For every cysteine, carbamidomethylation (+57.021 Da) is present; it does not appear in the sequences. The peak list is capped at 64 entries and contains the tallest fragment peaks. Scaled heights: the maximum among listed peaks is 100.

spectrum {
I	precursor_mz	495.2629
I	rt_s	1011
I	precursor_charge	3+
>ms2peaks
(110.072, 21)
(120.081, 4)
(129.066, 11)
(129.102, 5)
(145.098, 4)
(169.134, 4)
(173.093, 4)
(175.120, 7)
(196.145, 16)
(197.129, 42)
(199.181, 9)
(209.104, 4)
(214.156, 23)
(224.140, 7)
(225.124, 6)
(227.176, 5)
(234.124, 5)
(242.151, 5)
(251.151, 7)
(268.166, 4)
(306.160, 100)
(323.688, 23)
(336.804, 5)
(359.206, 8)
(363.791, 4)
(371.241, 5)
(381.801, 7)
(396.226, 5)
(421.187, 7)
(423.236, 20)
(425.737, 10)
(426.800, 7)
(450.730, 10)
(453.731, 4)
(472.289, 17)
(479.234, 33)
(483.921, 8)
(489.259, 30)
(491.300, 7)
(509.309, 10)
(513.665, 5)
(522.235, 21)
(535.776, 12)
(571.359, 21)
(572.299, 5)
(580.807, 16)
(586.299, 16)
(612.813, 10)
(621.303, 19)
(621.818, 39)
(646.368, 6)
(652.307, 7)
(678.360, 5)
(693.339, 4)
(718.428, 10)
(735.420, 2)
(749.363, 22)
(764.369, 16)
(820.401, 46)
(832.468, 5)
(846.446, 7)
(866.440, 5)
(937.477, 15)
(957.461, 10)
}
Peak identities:
  175.120 y1
  306.160 y2
  421.187 y3
  522.235 y4
  621.303 y5
  749.363 y6
  820.401 y7
  957.461 y8
  479.234 y8 2+
  535.776 y9 2+
  586.299 y10 2+
  621.818 y11 2+
  678.360 y12 2+
  242.151 b2
  735.420 b7
  612.813 y11-H2O 2+
  224.140 b2-H2O
  225.124 b2-NH3
  396.226 b4-H2O
  509.309 b5-H2O
  646.368 b6-H2O
  323.688 b6-H2O 2+
  359.206 b7-H2O 2+
  846.446 b8-NH3
  423.236 b8-H2O 2+
  580.807 b11-H2O 2+
  214.156 a2
  489.259 precursor-H2O 3+
  145.098 internal-AT-CO
  173.093 internal-AT
  209.104 internal-HA
  251.151 internal-LH
  110.072 H immonium
Call: QIATLHAQVTDMR, probability 99%
Modified residues: none | Calculated mass: 1482.7613 Da | Error: +3.8 ppm | Intensity explained: 66% | Cleavages seen: 12 of 12 | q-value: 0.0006 | Observed mass: 1482.767 Da | Order not fixed by the main ion series: none

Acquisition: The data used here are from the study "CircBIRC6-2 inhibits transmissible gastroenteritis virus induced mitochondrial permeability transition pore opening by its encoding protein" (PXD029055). Sampled organism(s): Sus scrofa domesticus. Porcine IPEC-J2 cells overexpressing Flag-tagged BIRC6-236aa were infected with the virus. Lysates were immunoprecipitated with anti-Flag or control IgG in two replicates to identify interacting proteins, and one run analysed BIRC6-236aa peptides. Sample details: strain: IPEC-J2; material: cells; genotype: overexpression of Flag-BIRC6-236aa; treatment: TGEV infection; dose: 1 MOI; time: 12 h after infection; extract: anti-Flag immunoprecipitate. Proteolysis: trypsin. The instrument was Orbitrap Fusion Lumos, and the fragmentation method was HCD.